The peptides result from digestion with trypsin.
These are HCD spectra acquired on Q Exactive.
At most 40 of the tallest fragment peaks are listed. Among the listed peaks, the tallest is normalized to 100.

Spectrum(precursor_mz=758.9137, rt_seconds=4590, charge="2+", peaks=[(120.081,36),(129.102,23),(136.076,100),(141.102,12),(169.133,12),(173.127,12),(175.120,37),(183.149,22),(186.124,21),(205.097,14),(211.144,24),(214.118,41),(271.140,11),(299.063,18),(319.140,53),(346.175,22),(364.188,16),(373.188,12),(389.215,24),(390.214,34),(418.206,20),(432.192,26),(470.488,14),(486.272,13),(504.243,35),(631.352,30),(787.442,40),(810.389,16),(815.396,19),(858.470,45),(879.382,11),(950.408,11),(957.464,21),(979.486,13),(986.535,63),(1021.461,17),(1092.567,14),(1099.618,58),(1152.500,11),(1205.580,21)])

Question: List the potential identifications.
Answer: FGNVIQAGVGQSLAR
Confidence: 0.99

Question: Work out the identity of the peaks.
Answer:
- y1, 175.12
- y6, 631.35
- y8, 787.44
- y9, 858.47
- y10, 986.54
- y11, 1099.62
- b2, 205.10
- b3, 319.14
- b4, 418.21
- a4, 390.21
- internal-GVG, 214.12
- internal-GNV, 271.14
- imm. F, 120.08

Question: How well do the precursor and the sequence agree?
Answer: The deviation from the calculated m/z of 758.9152 is -1.9 ppm.